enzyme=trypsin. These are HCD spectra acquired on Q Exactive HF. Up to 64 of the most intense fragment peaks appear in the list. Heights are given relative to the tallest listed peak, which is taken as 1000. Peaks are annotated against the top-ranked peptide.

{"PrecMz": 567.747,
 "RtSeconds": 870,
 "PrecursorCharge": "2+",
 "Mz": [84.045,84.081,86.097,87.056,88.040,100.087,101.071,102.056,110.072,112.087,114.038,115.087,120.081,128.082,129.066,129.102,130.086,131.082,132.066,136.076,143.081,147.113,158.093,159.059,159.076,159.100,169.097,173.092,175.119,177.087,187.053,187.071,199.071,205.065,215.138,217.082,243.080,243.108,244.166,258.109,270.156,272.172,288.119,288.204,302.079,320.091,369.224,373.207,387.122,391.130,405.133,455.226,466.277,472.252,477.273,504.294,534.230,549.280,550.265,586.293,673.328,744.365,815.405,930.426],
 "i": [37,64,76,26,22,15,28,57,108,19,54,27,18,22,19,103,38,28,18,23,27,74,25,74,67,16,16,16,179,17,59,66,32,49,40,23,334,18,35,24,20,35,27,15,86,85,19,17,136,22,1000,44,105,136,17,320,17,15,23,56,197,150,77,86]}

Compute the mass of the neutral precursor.
Subtract 1.00728 from the m/z and multiply the result by 2: 1133.479 Da.

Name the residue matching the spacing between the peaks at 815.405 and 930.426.
A gap of 115.021 fits aspartate (D), residue mass 115.027.

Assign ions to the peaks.
175.119 y(1) +R, 472.252 y(4) +PAE, 586.293 y(5) +N, 673.328 y(6) +S, 744.365 y(7) +A, 815.405 y(8) +A, 930.426 y(9) +D, 205.065 b(2) +CT, 320.091 b(3) +D, 391.130 b(4) +A, 158.093 y(1)-NH3, 455.226 y(4)-NH3, 187.053 b(2)-H2O, 302.079 b(3)-H2O, 258.109 internal-DAA, 288.119 internal-TDA, 84.045 immonium E-H2O, 87.056 immonium N, 88.040 immonium D, 102.056 immonium E, 112.087 immonium R-NH3

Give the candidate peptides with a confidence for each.
CTDAASNPAER
Estimated probability: 99%

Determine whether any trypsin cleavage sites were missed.
There are none.